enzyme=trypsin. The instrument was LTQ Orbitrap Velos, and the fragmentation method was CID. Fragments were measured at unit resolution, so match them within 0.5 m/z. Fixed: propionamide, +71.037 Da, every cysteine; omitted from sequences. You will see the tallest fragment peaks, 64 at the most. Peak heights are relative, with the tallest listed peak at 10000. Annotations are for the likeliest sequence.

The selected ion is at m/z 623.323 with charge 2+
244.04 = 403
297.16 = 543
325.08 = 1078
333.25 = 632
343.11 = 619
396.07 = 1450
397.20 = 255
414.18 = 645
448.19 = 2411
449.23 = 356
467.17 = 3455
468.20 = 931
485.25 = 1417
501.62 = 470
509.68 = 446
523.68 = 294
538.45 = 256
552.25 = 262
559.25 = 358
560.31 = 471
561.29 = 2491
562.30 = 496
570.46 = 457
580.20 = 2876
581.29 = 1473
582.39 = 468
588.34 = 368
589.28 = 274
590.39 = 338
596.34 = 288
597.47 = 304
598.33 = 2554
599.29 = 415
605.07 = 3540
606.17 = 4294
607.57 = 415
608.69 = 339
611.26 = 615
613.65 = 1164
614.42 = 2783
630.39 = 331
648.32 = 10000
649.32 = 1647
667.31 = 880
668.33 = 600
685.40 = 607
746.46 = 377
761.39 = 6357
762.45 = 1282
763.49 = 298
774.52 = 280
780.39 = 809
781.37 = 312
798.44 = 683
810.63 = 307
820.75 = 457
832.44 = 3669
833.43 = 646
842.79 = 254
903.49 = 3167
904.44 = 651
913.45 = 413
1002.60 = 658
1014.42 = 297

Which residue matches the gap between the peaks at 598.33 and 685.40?
Difference 87.07, in line with serine (S) (residue mass 87.03).

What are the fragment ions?
244.04: b2, 325.08: b3-H2O, 333.25: y3, 343.11: b3, 396.07: b4-H2O, 414.18: b4, 448.19: y4, 449.23: y4 isotope, 467.17: b5-H2O, 485.25: b5, 561.29: y5, 562.30: y5 isotope, 598.33: b6, 599.29: b6 isotope, 614.42: p-H2O++, 630.39: y6-H2O, 648.32: y6, 649.32: y6 isotope, 667.31: b7-H2O, 685.40: b7, 761.39: y7, 762.45: y7 isotope, 780.39: b8-H2O, 798.44: b8, 832.44: y8, 833.43: y8 isotope, 903.49: y9, 904.44: y9 isotope, 913.45: b9, 1002.60: y10, 1014.42: b10

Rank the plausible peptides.
ENVAALSIDTGR
Estimated confidence: very strong, 99%

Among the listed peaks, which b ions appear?
b2, b3, b4, b5, b6, b7, b8, b9 and b10.

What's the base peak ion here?
What appears at m/z 648.32 is y6, namely the last 6 residues (SIDTGR), charge 1+.

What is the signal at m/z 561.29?
mz=561.29; ion=y5; description=the last 5 residues (IDTGR), charge 1+